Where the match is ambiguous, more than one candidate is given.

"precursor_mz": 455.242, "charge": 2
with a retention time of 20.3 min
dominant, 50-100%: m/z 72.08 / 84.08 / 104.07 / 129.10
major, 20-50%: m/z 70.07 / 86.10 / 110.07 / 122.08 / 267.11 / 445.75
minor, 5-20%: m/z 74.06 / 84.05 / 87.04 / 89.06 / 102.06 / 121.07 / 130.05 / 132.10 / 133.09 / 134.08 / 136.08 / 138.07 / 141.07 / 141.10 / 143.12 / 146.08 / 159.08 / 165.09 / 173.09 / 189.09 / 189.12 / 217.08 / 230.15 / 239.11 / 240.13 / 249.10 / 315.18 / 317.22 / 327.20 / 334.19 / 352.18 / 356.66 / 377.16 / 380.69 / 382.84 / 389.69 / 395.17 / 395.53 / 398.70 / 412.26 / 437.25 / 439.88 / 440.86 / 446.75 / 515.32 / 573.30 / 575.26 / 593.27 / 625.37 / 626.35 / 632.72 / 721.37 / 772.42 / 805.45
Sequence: HEQPTKGL
Assignment confidence: 99%
Modified residues: none
Molecular formula: C39H64N12O13
Matched intensity: 43%
Backbone bonds with an ion: 6 of 7
From protein: TRAF2 and NCK-interacting protein kinase (TNIK, Q9UKE5)
Protein positions: 612-619
Stretches of unproven order: P4-T5
Peaks accounted for:
y1	132.10
y2	189.12
y3	317.22
y5	515.32
y7	772.42
b2	267.11
b3	395.17
b5	593.27
b6	721.37
b7++	389.69
y6-H2O	625.37
y6-NH3	626.35
b2-H2O	249.10
b3-H2O	377.16
b5-H2O	575.26
b6-H2O++	352.18
b7-H2O++	380.69
a2	239.11
PTK internal	327.20
P immonium	70.07
T immonium	74.06
E-H2O immonium	84.05
K-NH3 immonium	84.08
L/I immonium	86.10
E immonium	102.06
H immonium	110.07

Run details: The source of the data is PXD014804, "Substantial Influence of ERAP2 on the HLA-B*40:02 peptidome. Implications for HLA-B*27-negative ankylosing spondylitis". Sample source (organism): Homo sapiens. The sample: strain: HMy2.C1R transfected with HLA-B*40:02; material: B lymphoblastoid cells; extract: HLA class I-bound peptides (W6/32 immunoaffinity, acid elution). The analysis was done without digesting the sample with a protease. The fragmentation method was HCD, and the measurements were made on Q Exactive.